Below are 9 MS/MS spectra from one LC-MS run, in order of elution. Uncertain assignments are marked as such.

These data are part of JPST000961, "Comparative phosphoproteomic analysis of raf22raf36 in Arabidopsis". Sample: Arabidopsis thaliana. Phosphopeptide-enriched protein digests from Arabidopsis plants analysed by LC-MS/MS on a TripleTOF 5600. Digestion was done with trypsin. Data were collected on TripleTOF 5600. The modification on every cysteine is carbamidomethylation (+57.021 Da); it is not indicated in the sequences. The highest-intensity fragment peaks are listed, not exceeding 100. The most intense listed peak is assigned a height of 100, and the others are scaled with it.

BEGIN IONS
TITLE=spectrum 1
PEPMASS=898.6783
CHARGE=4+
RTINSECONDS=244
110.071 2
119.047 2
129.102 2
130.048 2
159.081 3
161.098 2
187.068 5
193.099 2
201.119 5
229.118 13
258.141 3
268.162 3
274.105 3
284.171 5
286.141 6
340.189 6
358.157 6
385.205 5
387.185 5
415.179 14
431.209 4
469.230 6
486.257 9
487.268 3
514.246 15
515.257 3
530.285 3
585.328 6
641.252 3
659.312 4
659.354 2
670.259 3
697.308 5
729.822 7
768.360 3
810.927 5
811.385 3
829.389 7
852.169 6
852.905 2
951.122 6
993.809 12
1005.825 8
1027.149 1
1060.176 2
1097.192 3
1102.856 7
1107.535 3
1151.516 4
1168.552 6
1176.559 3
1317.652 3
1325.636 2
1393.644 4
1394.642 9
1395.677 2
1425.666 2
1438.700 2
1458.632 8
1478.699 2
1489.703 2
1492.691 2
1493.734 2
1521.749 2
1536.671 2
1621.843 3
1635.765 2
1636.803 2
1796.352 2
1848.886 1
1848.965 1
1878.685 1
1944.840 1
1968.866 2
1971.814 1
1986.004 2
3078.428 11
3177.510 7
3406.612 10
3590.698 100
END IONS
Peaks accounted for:
ion	m/z
b5	514.246
b4	415.179
y25^3	993.809
y26	3078.428
a5	486.257
y12-CH4SO	1394.642
y12	1458.632
y12^2	729.822
b8	829.389
y28^3	1102.856
y27	3177.510
b3	286.141
b2	187.068
a4	387.185
y2	284.171
y3	431.209
y5	659.312
y6^3	258.141
internal SEG	274.105
y4	530.285
b8-H2O	811.385
b20-NH3^2	1107.535
Imm-H	110.071
y1-H2O	129.102
y24^2	1425.666
precursor^2	1796.352
Likeliest peptide: GEVEVVESEGEDHVFHLLKPECDNAIEVM(ox)HK (fairly high)

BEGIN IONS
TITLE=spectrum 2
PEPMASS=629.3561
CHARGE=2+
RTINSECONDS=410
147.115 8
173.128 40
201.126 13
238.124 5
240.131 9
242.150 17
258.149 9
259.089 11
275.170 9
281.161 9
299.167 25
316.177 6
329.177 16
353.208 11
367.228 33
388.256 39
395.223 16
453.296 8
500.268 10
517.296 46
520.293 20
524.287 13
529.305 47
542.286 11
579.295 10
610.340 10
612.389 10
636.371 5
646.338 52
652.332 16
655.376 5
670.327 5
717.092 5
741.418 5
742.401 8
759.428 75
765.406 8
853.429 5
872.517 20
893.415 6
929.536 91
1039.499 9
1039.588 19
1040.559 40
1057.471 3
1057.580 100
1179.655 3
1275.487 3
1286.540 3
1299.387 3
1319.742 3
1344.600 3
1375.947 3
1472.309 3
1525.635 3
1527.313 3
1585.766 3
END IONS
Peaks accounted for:
ion	m/z
y9	1057.580
y8	929.536
y6	759.428
y5	646.338
y9^2	529.305
y4	517.296
y9-NH3	1040.559
a2	173.128
y3	388.256
y7	872.517
y9-H2O^2	520.293
y9-H2O	1039.588
internal LQ	242.150
b3	329.177
b2	201.126
y4-NH3	500.268
y2-NH3	258.149
y2	275.170
y1	147.115
y6-NH3	742.401
b7	741.418
b8-NH3	853.429
Likeliest peptide: TVQGLIEELQK (high)

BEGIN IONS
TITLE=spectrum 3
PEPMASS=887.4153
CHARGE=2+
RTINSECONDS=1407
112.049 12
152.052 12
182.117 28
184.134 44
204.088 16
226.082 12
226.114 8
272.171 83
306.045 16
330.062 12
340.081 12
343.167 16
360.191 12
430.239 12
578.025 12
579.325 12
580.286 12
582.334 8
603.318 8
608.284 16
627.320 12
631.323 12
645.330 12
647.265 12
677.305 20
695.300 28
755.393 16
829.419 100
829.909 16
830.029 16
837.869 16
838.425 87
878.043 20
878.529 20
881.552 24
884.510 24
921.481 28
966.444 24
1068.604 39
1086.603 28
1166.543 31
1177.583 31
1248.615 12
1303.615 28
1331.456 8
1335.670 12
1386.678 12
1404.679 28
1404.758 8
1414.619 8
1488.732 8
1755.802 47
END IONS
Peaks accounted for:
ion	m/z
precursor-H3PO4^2	838.425
y2	272.171
y10	1166.543
b10	1177.583
b13-H3PO4	1404.679
b6	695.300
b8	921.481
y11	1303.615
y8	966.444
b6-H2O	677.305
b3	343.167
b5	608.284
y7-H3PO4	755.393
b12	1335.670
b10-H2O^2	580.286
y6-H3PO4	627.320
b11	1248.615
y11-H3PO4^2	603.318
Likeliest peptide: NVEQHSLLQQASS(ph)PR (high)

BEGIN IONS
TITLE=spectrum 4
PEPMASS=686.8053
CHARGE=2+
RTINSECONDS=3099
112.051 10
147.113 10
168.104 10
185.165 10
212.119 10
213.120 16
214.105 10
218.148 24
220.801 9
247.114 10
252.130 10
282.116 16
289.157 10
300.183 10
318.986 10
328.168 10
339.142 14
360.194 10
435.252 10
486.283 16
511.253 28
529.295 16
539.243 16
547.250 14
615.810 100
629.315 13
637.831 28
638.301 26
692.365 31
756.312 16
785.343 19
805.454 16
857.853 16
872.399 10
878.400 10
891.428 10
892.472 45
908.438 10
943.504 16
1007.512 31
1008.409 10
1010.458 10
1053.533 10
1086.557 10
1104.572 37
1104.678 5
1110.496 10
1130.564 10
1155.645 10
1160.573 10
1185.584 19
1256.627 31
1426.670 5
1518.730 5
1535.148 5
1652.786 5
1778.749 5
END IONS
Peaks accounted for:
ion	m/z
y8	892.472
y10	1104.572
y6	692.365
y9	1007.512
precursor-H3PO4^2	637.831
y2	218.148
y7	805.454
y1	147.113
internal IVM(ox)	360.194
b9-H2O	1008.409
y10-H2O	1086.557
Likeliest peptide: TS(ph)PDSIVM(ox)VEAK (medium); or T(ph)SPDSIVM(ox)VEAK (very low)
Localization is not certain.

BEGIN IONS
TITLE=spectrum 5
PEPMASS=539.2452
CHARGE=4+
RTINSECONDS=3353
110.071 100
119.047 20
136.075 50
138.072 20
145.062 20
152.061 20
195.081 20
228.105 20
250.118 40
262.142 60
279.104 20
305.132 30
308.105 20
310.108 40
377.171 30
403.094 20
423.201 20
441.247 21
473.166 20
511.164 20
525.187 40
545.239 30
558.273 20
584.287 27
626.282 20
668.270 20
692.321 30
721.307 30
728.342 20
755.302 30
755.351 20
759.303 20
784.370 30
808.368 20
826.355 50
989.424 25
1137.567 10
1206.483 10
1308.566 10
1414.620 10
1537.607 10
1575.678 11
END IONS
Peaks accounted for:
ion	m/z
Imm-H	110.071
y2	262.142
Imm-Y	136.075
y8	826.355
a2	250.118
y3	377.171
y13^2	692.321
y15^2	784.370
y9	989.424
internal GS	145.062
internal DGHI	423.201
y18^3	626.282
y12-H2O	1308.566
Likeliest peptide: NYDGHIAGSLHYASGSFDDK (fairly high)

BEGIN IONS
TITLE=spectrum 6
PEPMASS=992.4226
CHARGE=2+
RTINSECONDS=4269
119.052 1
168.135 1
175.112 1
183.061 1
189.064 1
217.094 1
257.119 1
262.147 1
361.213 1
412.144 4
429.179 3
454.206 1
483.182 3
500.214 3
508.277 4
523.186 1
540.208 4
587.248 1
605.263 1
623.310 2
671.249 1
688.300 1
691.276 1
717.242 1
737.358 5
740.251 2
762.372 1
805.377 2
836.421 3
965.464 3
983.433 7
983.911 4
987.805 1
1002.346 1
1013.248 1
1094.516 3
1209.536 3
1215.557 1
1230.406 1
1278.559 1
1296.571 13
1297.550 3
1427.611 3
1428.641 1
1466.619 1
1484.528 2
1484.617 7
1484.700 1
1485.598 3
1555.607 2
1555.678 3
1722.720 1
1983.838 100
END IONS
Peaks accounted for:
ion	m/z
precursor	1983.838
y11	1296.571
precursor-H2O^2	983.433
y13	1484.617
y6	737.358
b4-NH3	412.144
precursor-NH3^2	983.911
b6-NH3	540.208
y9	1094.516
y7	836.421
y12	1427.611
y14	1555.678
y10	1209.536
b5-NH3	483.182
y8	965.464
b4	429.179
b5	500.214
y5	623.310
y2	262.147
y3	361.213
y10^2	605.263
b7-NH3	671.249
b10-NH3	1002.346
y11-H2O	1278.559
y13-H2O	1466.619
b16	1722.720
Likeliest peptide: QDGQAGMSDEEVNDFVSR (high)

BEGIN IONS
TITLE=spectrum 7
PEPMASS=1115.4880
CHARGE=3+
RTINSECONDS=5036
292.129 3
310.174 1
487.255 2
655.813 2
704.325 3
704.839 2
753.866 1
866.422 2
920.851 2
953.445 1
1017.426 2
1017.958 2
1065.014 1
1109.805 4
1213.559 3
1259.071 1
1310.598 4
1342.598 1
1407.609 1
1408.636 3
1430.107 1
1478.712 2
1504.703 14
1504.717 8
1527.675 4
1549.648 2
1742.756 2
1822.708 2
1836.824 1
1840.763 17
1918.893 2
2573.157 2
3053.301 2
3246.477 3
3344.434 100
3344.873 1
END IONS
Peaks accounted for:
ion	m/z
precursor	3344.434
b15	1840.763
y13	1504.703
y11	1310.598
precursor-NH3^3	1109.805
b2	292.129
y12^2	704.325
y10	1213.559
y4	487.255
y11^2	655.813
y26	3053.301
y22	2573.157
y16	1918.893
b15-H3PO4	1742.756
b15-H2O	1822.708
y8	953.445
y18^2	1065.014
y23-H2O^2	1342.598
Likeliest peptide: YQSTYEGYGS(ph)PIREEPPPPYSYSEPQSR (low); or YQS(ph)TYEGYGSPIREEPPPPYSYSEPQSR (very low); or YQST(ph)YEGYGSPIREEPPPPYSYSEPQSR (very low)
Localization is not certain.

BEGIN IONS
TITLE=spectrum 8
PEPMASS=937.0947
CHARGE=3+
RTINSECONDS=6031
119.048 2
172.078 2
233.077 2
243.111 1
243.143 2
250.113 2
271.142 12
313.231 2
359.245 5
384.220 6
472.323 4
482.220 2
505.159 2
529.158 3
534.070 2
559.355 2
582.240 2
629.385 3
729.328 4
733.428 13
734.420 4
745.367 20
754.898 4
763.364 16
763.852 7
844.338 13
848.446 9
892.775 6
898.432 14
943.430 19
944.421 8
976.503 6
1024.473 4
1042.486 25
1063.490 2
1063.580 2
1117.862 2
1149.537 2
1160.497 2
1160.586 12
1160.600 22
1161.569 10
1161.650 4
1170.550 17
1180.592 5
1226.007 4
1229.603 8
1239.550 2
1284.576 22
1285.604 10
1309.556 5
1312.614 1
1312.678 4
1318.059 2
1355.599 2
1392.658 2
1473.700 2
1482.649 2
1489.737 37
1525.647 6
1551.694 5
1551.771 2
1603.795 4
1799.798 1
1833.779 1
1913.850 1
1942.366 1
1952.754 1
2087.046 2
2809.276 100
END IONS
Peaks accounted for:
ion	m/z
precursor	2809.276
b9	1042.486
b11	1284.576
b8	943.430
b10	1170.550
b7	844.338
y7	733.428
y11	1160.586
y8	848.446
y12-H3PO4	1229.603
y9	976.503
y3	359.245
y12-H2O	1309.556
b14-H3PO4	1551.694
b6	729.328
b9-H2O	1024.473
y4	472.323
b22^2	1226.007
y5	559.355
b24^2	1318.059
b16	1833.779
Likeliest peptide: FTDHDLDVVQNPTS(ph)PSQDSSSLALR (fairly high)

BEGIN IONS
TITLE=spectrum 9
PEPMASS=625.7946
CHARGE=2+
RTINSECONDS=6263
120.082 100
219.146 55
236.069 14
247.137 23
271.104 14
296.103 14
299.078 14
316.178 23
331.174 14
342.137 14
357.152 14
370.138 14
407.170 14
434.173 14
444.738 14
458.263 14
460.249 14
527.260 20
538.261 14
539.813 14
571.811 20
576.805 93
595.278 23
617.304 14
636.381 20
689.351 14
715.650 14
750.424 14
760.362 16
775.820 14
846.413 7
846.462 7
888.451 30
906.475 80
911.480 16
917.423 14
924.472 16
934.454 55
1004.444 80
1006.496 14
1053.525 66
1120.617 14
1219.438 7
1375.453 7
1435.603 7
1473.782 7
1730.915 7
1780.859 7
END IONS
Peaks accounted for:
ion	m/z
Imm-F	120.082
precursor-H3PO4^2	576.805
y9-H3PO4	906.475
y9	1004.444
y10-H3PO4	1053.525
a2	219.146
y6	636.381
y7	750.424
y8	917.423
b10-H3PO4	1006.496
Likeliest peptide: VFSS(ph)NATLGFK (medium); or VFS(ph)SNATLGFK (very low)
Localization is not certain.